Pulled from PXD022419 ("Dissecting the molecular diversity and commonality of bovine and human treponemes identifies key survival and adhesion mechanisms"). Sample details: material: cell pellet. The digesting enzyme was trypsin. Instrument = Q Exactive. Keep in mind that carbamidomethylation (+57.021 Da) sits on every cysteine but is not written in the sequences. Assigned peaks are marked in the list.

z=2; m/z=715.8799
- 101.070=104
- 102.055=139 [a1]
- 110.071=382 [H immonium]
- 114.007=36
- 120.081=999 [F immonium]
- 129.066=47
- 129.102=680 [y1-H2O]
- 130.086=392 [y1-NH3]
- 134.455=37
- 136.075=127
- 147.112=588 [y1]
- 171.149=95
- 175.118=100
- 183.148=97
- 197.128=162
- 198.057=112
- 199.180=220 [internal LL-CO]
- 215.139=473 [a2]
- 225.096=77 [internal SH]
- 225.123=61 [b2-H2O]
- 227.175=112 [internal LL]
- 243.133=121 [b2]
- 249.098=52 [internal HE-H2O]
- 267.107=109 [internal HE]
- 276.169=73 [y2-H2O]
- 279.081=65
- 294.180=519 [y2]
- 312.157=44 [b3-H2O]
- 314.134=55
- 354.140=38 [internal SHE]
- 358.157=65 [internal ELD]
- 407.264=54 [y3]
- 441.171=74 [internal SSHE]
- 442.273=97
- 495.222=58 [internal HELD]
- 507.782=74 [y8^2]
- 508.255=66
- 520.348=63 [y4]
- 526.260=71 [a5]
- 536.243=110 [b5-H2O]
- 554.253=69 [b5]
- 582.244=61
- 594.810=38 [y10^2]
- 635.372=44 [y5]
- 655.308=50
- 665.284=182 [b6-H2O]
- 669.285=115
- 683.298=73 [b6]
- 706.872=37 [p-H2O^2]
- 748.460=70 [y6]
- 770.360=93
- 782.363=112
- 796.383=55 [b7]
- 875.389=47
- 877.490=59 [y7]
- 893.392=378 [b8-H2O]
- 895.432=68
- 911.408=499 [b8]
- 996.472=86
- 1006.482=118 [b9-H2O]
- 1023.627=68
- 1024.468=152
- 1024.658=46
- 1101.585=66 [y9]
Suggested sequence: ELSSHELDLLFK
Est. probability: 99%
Chemical formula: C65H103N15O21; Calculated monoisotopic mass: 1429.7453 Da; Precursor mass error: -0.0 ppm; Share of listed intensity explained: 78%; Backbone bonds with an ion: 10 of 11; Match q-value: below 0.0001